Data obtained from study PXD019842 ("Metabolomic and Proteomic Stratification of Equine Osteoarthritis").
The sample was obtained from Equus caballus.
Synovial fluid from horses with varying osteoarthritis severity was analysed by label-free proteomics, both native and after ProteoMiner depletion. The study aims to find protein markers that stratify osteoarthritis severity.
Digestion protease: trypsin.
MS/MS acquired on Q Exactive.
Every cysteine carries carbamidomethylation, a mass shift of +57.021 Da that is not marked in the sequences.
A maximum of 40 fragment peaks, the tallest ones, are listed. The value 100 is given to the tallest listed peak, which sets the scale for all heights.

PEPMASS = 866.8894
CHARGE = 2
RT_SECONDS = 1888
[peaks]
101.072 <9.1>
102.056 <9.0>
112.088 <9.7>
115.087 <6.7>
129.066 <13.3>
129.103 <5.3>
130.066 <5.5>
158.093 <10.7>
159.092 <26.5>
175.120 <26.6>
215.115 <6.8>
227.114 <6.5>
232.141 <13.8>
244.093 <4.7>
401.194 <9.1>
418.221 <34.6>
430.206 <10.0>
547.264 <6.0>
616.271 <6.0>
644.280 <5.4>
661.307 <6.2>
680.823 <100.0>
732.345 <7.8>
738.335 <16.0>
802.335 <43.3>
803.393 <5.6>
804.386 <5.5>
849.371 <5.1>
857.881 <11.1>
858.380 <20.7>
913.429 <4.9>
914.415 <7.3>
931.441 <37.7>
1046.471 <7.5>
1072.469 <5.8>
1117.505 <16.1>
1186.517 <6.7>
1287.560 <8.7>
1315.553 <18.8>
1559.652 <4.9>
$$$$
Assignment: GAEDSRADQAANEWGR
P(correct): 99%
Other candidates: none
Modified residues: none; Theoretical neutral mass: 1731.7561 Da; Error: +4.7 ppm; Cleavages seen: 12 of 15; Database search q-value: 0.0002; Measured neutral mass: 1731.764 Da
Fragment ions:
a2 101.07
immonium E 102.06
immonium R-NH3 112.09
b2 129.07
y1-NH3 158.09
immonium W 159.09
y1 175.12
y2-NH3 215.12
y2 232.14
internal DQ 244.09
y3-NH3 401.19
y3 418.22
internal DSRA 430.21
y4 547.26
b6 616.27
y5-NH3 644.28
y5 661.31
y12²⁺ 680.82
y6 732.35
y13²⁺ 738.34
b8 802.34
precursor-H2O²⁺ 857.88
precursor-NH3²⁺ 858.38
y8-H2O 913.43
y8-NH3 914.42
y8 931.44
y9 1046.47
b11 1072.47
y10 1117.51
b12 1186.52
a13 1287.56
b13 1315.55